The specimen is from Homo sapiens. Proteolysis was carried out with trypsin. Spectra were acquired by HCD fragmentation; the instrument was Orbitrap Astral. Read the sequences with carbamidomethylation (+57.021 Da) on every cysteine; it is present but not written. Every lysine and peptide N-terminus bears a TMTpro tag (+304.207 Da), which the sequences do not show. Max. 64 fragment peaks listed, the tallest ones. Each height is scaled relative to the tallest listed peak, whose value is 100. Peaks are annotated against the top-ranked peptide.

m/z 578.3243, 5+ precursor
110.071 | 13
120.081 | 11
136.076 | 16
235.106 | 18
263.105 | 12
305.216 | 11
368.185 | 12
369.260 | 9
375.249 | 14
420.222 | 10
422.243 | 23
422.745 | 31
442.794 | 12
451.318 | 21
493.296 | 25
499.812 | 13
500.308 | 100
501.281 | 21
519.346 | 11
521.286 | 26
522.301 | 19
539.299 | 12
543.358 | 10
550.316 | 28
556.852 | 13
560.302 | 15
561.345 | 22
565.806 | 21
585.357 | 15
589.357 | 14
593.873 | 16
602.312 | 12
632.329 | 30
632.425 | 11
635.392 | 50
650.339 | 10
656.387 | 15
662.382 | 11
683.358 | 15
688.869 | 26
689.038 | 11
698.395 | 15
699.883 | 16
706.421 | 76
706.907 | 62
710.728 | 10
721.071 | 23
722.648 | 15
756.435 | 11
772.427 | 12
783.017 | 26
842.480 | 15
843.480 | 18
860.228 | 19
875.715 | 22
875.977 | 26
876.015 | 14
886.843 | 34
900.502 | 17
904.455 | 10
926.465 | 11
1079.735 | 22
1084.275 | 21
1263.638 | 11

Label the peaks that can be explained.
  522.301 y4
  635.392 y5
  706.421 y6
  843.480 y7
  422.243 y7++
  900.502 y8
  501.281 y9++
  1263.638 y11
  632.329 y11++
  688.869 y12++
  369.260 b1++
  442.794 b2++
  500.308 b3++
  556.852 b4++
  585.357 b5++
  706.907 b7++
  756.435 b8++
  565.806 y10-H2O++
  698.395 b7-NH3++
  722.648 p++++
  110.071 imm(H)
  120.081 imm(F)
  136.076 imm(Y)
  305.216 whole tag

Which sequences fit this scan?
KFDLGQDVIDFTGHALALYR, probability 0.99

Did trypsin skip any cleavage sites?
1 in total, after K1.

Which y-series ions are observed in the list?
y4, y5, y6, y7, y8, y9, y11 and y12.

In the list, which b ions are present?
b1, b2, b3, b4, b5, b7 and b8.